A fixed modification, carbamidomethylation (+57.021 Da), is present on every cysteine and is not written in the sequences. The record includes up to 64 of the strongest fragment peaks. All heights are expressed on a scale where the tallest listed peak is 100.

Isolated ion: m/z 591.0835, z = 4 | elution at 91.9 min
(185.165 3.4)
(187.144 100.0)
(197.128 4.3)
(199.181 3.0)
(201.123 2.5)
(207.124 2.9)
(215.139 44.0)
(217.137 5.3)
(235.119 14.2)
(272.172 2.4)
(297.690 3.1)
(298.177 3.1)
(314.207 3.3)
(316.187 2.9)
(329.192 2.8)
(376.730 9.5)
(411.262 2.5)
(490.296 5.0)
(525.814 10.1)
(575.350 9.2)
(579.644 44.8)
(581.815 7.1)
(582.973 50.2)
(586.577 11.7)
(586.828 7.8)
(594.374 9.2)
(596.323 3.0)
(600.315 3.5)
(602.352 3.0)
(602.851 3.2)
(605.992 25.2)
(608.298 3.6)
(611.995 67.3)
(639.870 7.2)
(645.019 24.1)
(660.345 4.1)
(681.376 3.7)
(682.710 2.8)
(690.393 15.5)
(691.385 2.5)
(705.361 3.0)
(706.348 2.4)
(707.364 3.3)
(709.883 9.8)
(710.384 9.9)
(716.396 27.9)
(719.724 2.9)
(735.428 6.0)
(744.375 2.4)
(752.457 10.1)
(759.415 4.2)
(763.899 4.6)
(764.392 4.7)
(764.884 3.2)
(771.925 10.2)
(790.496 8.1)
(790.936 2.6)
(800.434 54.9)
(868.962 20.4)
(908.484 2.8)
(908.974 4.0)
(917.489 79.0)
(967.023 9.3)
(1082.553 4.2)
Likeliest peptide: TLTIVPHGYTEVANIPVARPGR (confidence 99%)
PTMs: none
Chemical formula: C106H173N31O30
From protein: Intermembrane lipid transfer protein VPS13C (VPS13C, Q709C8)
Organism: Homo sapiens
Precursor neutral mass: 2360.305 Da
Order taken from the database: T1-L2, N14-I15, P16-R19, P20-R22
Peak identities: a2 at 187.144; b2-H2O at 197.128; PH-CO internal at 207.124; b2 at 215.139; PH internal at 235.119; b3-H2O at 298.177; TIV internal at 314.207; b3 at 316.187; y3 at 329.192; y7^2 at 376.730; b4-H2O at 411.262; y9^2 at 490.296; y10^2 at 525.814; y11^2 at 575.350; y16^3 at 579.644; p-H2O^4 at 586.577; p-NH3^4 at 586.828; y17^3 at 611.995; y12^2 at 639.870; y18^3 at 645.019; y19^3 at 682.710; y13^2 at 690.393; y20^3 at 716.396; y7-NH3 at 735.428; y7 at 752.457; y14^2 at 771.925; y15^2 at 800.434; y16^2 at 868.962; y17-H2O^2 at 908.484; y17-NH3^2 at 908.974; y17^2 at 917.489; y18^2 at 967.023

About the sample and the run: The sample analysed here came from Homo sapiens. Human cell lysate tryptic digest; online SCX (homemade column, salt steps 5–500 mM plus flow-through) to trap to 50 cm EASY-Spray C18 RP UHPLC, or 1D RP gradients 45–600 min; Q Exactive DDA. The sample: run type: fraction series; material: cell lysate tryptic digest; method: 2D SCX-RP UHPLC-MS/MS, long gradients; fraction: SCX 500 mM salt step. Precursor fragmentation: HCD.